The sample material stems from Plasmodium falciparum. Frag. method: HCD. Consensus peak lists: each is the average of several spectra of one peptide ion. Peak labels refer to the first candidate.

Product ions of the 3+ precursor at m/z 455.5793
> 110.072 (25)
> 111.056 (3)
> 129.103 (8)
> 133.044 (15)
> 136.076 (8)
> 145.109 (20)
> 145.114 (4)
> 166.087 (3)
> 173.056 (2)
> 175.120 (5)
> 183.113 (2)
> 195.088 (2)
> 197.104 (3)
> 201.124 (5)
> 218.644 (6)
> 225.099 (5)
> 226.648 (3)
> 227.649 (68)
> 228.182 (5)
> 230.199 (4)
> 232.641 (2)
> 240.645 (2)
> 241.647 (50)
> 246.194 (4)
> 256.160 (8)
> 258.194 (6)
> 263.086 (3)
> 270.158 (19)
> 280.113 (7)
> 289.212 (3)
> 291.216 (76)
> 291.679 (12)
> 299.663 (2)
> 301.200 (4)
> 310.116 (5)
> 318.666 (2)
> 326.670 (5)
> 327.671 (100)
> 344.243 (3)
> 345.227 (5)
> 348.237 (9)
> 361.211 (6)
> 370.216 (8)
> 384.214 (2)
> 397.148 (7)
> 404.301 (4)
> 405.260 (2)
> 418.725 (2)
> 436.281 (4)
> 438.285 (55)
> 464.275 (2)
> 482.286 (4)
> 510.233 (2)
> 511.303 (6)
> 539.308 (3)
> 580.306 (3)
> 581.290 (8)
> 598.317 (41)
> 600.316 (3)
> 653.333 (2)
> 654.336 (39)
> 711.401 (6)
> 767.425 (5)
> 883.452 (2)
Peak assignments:
110.072 → Imm-H
133.044 → Imm-C(cam)
145.109 → cleaved tag
173.056 → internal GD
195.088 → internal HG
197.104 → internal SH-CO
225.099 → internal SH
230.199 → a1
232.641 → b3-H2O(2+)
241.647 → b3(2+)
258.194 → b1
270.158 → b4(2+)
291.216 → y1
299.663 → y3(2+)
310.116 → internal HGD
318.666 → b5-H2O(2+)
327.671 → b5(2+)
345.227 → b2
384.214 → b6(2+)
397.148 → internal SHGD
438.285 → y2
464.275 → b3-H2O
482.286 → b3
539.308 → b4
580.306 → y3-H2O
581.290 → y3-NH3
598.317 → y3
654.336 → b5
711.401 → y4
767.425 → b6
883.452 → y6
Hits:
- (+144.10)-LSHGDIC(+57.02)FK(+144.10): 0.99
Modified residues: an iTRAQ 4-plex tag on the N-terminus, carbamidomethylation on C7 and an iTRAQ 4-plex tag on K9 | Calculated monoisotopic mass: 1363.7162 Da | Intensity explained: 70% | Bond coverage: 8 of 8